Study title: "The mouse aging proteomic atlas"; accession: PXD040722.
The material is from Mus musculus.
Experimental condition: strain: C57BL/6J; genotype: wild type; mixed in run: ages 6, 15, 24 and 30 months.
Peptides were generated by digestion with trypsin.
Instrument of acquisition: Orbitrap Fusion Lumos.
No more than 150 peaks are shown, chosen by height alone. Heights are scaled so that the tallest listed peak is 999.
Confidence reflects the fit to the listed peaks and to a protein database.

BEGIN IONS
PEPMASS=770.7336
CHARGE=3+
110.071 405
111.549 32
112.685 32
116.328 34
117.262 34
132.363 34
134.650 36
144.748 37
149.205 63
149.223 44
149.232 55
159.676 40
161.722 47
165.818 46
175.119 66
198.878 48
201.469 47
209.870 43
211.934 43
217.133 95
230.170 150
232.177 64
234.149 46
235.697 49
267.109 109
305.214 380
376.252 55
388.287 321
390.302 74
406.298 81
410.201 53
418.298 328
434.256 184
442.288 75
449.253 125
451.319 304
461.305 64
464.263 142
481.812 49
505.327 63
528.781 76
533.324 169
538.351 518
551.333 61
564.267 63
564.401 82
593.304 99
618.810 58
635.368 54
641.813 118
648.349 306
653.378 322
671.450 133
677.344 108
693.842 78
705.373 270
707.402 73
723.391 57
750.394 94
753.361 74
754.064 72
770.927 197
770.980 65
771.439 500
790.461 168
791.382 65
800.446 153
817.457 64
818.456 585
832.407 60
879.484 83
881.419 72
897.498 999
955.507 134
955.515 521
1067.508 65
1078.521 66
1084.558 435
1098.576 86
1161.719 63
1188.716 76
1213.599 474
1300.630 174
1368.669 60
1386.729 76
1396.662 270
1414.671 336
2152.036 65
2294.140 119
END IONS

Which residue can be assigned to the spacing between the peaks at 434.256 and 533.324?
It works out to 99.068, which fits valine (V) (residue mass 99.068).

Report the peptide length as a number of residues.
Its length is 15 residues.

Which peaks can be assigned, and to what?
y1 +K[TMTpro] = 451.319; y2 +S = 538.351; y3 +D = 653.378; y4 +F = 800.446; y5 +P = 897.498; y5^2 = 449.253; y7 +SN = 1098.576; y12^2 = 832.407; b1 +[TMTpro]-E = 434.256; b2 +V = 533.324; y3-H2O = 635.368; y5-H2O = 879.484; b9-NH3^2 = 641.813; b10-NH3 = 1396.662; a2 = 505.327; immonium H = 110.071; intact tag = 305.214

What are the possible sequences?
[TMTpro]-EVNGIHEESNPFDSK[TMTpro]
Est. probability: 99%
Alternative assignments: none in contention